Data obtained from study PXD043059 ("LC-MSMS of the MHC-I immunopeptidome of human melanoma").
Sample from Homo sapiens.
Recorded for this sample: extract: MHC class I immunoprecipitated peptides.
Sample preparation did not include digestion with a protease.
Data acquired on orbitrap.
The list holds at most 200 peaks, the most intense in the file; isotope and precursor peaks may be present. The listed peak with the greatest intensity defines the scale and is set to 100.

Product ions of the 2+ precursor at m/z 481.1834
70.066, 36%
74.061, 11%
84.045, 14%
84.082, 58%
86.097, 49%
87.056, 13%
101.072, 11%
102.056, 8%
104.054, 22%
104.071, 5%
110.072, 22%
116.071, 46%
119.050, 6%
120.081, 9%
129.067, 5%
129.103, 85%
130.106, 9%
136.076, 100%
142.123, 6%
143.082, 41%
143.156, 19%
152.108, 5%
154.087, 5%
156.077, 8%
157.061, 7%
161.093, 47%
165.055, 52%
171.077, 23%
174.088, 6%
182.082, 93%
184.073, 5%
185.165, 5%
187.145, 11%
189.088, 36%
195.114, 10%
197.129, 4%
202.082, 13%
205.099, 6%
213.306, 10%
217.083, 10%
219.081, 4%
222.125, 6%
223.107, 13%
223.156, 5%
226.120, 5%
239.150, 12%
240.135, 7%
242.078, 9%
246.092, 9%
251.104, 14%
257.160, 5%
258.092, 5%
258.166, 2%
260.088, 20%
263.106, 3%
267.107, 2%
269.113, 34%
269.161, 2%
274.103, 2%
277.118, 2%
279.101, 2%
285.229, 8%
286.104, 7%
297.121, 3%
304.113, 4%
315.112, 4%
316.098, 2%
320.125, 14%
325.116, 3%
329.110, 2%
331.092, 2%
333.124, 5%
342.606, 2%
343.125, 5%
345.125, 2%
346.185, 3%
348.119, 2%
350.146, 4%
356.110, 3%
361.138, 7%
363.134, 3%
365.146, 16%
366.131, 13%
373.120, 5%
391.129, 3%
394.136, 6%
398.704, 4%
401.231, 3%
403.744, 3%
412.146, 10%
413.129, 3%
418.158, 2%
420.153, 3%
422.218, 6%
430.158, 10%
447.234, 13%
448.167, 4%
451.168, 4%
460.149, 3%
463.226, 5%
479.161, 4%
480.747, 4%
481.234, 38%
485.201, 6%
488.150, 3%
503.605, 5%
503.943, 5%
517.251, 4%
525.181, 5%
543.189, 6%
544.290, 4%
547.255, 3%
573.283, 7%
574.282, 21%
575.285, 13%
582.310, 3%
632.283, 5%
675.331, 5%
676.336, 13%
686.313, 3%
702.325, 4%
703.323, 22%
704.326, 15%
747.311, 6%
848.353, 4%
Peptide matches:
* STDGSMNSY: near certain
Modifications: none; Mass error: +2.9 ppm; Bonds covered: 6 of 8; From protein: Regulating synaptic membrane exocytosis protein 2 (RIMS2, Q9UQ26); Location: 1208-1216; Species: Homo sapiens; Precursor neutral mass: 960.352 Da
Explained peaks: 182.082 [y1]; 269.113 [y2]; 189.088 [b2]; 304.113 [b3]; 361.138 [b4]; 448.167 [b5]; 251.104 [y2-H2O]; 365.146 [y3-H2O]; 366.131 [y3-NH3]; 171.077 [b2-H2O]; 286.104 [b3-H2O]; 343.125 [b4-H2O]; 430.158 [b5-H2O]; 161.093 [a2]; 242.078 [int DGS-H2O]; 260.088 [int DGS]; 274.103 [int TDG]; 315.112 [int SMN-H2O]; 333.124 [int SMN]; 391.129 [int DGSM]; 420.153 [int SMNS]; 74.061 [immonium T]; 87.056 [immonium N]; 104.054 [immonium M]; 136.076 [immonium Y]